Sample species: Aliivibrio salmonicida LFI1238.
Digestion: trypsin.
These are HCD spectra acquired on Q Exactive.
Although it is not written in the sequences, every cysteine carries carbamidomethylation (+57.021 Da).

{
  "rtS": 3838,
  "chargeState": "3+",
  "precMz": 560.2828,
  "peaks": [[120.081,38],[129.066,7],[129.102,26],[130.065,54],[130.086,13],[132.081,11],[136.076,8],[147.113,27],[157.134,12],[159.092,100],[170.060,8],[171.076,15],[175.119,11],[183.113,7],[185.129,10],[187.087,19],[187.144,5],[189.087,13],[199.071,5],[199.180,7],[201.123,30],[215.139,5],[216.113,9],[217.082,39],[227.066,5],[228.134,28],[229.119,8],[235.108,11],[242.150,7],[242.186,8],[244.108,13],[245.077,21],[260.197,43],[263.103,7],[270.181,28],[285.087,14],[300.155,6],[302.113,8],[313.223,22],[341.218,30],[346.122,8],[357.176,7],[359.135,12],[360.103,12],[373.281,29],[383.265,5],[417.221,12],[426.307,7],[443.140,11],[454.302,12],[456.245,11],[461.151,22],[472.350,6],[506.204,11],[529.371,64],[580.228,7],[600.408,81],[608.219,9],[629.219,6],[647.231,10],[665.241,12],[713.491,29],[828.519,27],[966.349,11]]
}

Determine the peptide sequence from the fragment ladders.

The precursor appears at m/z 560.2828 with charge 3+; its neutral mass is 1677.827 Da.

y series, C-terminal residue first, counted from water plus a proton (19.018):
y1 147.113: +128.095 = K
y2 260.197: +113.084 = L/I
y3 373.281: +113.084 = L/I
y4 472.350: +99.069 = V
y5 529.371: +57.021 = G
y6 600.408: +71.037 = A
y7 713.491: +113.083 = L/I
y8 828.519: +115.028 = D
Beyond the last y ion, up to the whole peptide (MH+): 850.31 = a stretch that the mass alone does not identify

The b ions, taken from the N-terminus, build up from a proton (1.007):
b2 217.082: +216.075 = a gap that may be D + T, or E + S (this step gives no order)
b3 346.122: +129.040 = E
b4 461.151: +115.029 = D
b5 608.219: +147.068 = F
b6 665.241: +57.022 = G
b8 966.349: +301.108 = a gap that may be D + W (this step gives no order)

Joining the ladders at b 665.241 and y 828.519: 186.08 = W

What the steps support is {216.075}EDFGWDLAGVLLK; they leave the rest open. L stands for leucine or isoleucine, which have the same mass.

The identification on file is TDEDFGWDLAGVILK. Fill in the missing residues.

Gap 216.075 -> TD (216.075)
Calculated mass 1677.825 Da; observed 1677.827 Da.

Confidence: confident
Fragment matches: 147.113 is y1; 260.197 is y2; 373.281 is y3; 187.144 is y3++; 472.350 is y4; 529.371 is y5; 600.408 is y6; 713.491 is y7; 828.519 is y8; 217.082 is b2; 346.122 is b3; 461.151 is b4; 608.219 is b5; 665.241 is b6; 966.349 is b8; 129.102 is y1-H2O; 130.086 is y1-NH3; 242.186 is y2-H2O; 199.071 is b2-H2O; 443.140 is b4-H2O; 647.231 is b6-H2O; 189.087 is a2; 580.228 is a5; 129.066 is AG internal; 157.134 is LA-CO internal; 185.129 is LA internal; 201.123 is DL-CO internal; 216.113 is GW-CO internal; 227.066 is DE-H2O internal; 228.134 is AGV internal; 229.119 is DL internal; 235.108 is DF-CO internal; 242.150 is LAG internal; 244.108 is GW internal; 245.077 is DE internal; 263.103 is DF internal; 270.181 is GVI internal; 300.155 is DLA internal; 302.113 is WD internal; 341.218 is LAGV internal; 357.176 is DLAG internal; 359.135 is GWD internal; 360.103 is DED internal; 383.265 is GVIL internal; 506.204 is DFGW internal; 120.081 is imm. F; 159.092 is imm. W